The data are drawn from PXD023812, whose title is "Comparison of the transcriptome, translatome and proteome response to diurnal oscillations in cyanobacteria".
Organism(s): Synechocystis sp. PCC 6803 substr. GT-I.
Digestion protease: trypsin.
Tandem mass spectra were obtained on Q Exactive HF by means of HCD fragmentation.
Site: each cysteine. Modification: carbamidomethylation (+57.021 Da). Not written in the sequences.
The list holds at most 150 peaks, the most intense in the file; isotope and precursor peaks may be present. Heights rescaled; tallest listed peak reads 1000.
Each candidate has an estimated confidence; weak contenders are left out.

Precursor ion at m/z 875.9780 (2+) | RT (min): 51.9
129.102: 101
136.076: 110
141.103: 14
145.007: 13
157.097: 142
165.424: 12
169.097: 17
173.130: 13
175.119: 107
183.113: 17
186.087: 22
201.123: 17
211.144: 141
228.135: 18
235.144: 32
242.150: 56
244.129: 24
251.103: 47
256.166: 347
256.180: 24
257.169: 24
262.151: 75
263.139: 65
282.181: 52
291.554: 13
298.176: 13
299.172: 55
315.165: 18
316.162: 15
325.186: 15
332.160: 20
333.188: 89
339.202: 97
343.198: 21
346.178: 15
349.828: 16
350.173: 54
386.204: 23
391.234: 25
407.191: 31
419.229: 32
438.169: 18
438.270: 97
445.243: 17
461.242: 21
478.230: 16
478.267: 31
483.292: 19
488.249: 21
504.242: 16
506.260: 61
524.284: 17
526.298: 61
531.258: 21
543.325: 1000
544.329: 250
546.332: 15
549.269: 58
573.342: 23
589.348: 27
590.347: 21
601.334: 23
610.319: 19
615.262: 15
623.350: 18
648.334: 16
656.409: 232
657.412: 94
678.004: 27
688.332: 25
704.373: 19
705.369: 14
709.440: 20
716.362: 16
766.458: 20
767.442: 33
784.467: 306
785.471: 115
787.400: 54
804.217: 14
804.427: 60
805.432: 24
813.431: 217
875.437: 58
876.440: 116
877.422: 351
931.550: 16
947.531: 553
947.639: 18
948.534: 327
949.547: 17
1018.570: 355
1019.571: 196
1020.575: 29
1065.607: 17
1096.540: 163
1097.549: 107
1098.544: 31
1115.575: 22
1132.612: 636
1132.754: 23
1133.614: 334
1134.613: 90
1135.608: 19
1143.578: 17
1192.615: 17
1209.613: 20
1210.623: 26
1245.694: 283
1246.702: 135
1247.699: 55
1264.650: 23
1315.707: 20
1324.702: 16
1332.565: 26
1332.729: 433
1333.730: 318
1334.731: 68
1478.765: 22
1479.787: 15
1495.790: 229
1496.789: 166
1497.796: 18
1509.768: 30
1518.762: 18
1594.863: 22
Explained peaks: 175.119 y1+ +R, 262.151 y2+ +S, 333.188 y3+ +A, 543.325 y5+ +PI, 656.409 y6+ +I, 784.467 y7+ +Q, 947.531 y8+ +Y, 1018.570 y9+ +A, 1132.612 y10+ +N, 1245.694 y11+ +L, 623.350 y11++, 1332.729 y12+ +S, 1495.790 y13+ +Y, 1594.863 y14+ +V, 157.097 b2+ +GV, 256.166 b3+ +V, 419.229 b4+ +Y, 506.260 b5+ +S, 804.427 b8+ +LNA, 316.162 y3-NH3+, 526.298 y5-NH3+, 766.458 y7-H2O+, 767.442 y7-NH3+, 1115.575 y10-NH3+, 1315.707 y12-NH3+, 1478.765 y13-NH3+, 488.249 b5-H2O+, 601.334 b6-H2O+, 716.362 b7-NH3+, 787.400 b8-NH3+, 129.102 a2+, 391.234 a4+, 478.267 a5+, 173.130 int. SL-CO, 183.113 int. SL-H2O, 186.087 int. NA, 201.123 int. SL, 211.144 int. IP, 228.135 int. LN, 235.144 int. VY-CO, 242.150 int. QI, 251.103 int. YS, 263.139 int. VY, 282.181 int. PIA, 299.172 int. LNA, 315.165 int. SLN, 332.160 int. VYS-H2O, 339.202 int. QIP, 350.173 int. VYS, 386.204 int. SLNA, 478.230 int. YSLN, 136.076 imm. Y, 257.169 b3+ isotope, 544.329 y5+ isotope, 657.412 y6+ isotope, 785.471 y7+ isotope, 805.432 b8+ isotope, 948.534 y8+ isotope, 1019.571 y9+ isotope, 1020.575 y9+ 2nd isotope, 1133.614 y10+ isotope, 1134.613 y10+ 2nd isotope, 1135.608 y10+ 3rd isotope, 1246.702 y11+ isotope, 1247.699 y11+ 2nd isotope, 1333.730 y12+ isotope, 1334.731 y12+ 2nd isotope, 1496.789 y13+ isotope, 1497.796 y13+ 2nd isotope
Best candidate: GVVYSLNAYQIPIASR, very strong, 99%
Mods: none
Calculated monoisotopic mass: 1749.9414 Da
Mass error: +0.0 ppm
Intensity explained: 80%
Organism: Synechocystis sp.